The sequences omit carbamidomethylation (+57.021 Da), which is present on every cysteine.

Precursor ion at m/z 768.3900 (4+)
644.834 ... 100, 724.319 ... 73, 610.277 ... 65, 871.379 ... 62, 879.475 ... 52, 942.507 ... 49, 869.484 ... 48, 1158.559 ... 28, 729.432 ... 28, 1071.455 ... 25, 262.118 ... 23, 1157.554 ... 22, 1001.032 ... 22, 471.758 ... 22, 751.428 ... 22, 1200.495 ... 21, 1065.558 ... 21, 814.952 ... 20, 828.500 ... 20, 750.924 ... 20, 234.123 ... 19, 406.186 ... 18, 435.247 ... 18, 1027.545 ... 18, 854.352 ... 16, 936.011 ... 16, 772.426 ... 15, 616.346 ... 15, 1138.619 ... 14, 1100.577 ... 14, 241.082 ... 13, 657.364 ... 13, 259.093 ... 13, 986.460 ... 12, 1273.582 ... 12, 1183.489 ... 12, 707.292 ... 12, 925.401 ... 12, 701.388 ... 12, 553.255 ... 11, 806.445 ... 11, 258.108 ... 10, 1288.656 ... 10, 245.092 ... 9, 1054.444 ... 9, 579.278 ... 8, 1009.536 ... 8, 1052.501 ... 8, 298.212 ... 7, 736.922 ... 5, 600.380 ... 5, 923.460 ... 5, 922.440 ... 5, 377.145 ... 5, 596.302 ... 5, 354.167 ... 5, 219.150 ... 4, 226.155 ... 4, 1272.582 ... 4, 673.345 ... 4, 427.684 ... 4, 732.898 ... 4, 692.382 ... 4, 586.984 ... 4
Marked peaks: 406.186 [y3 +CAR] | 553.255 [y4 +F] | 610.277 [y5 +G] | 724.319 [y6 +N] | 871.379 [y7 +F] | 1071.455 [y9 +EA] | 1200.495 [y10 +E] | 226.155 [b2 +KP] | 616.346 [b5 +NYL] | 729.432 [b6 +I] | 828.500 [b7 +V] | 701.388 [b12++] | 750.924 [b13++ +V] | 814.952 [b14++ +Q] | 879.475 [b15++ +E] | 936.011 [b16++ +I] | 1100.577 [b19++ +EEA] | 707.292 [y6-NH3] | 854.352 [y7-NH3] | 427.684 [y7-NH3++] | 925.401 [y8-NH3] | 1054.444 [y9-NH3] | 1183.489 [y10-NH3] | 692.382 [b12-H2O++] | 806.445 [b14-NH3++] | 234.123 [int FN-CO] | 241.082 [int EE-H2O] | 258.108 [int QE] | 259.093 [int EE] | 262.118 [int FN] | 751.428 [b13++ M+1]
Rank 1: KPNYLIVDKQTTVQEIEEAFNGFCAR (0.99)
Modifications: only the fixed ones | Chemical formula: C136H212N36O43S | Calculated mass: 3069.5230 Da | Error: +2.6 ppm | Intensity explained: 56% | Bonds covered: 15 of 25 | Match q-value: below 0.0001 | Protein match: Probable V-type proton ATPase subunit F (vha-9, Q23680) | Species: Caenorhabditis elegans | Neutral mass: 3069.531 Da | Order taken from the database: K1-P2, N3-L5, D8-T12, E18-A19, C24-R26

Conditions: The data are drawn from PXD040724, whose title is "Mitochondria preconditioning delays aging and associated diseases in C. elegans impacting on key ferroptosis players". The biological source of the sample is Caenorhabditis elegans. Sample conditions: material: whole worms; extract: tryptic digest of worm lysate. Cleavage enzyme: trypsin. Run on Q Exactive.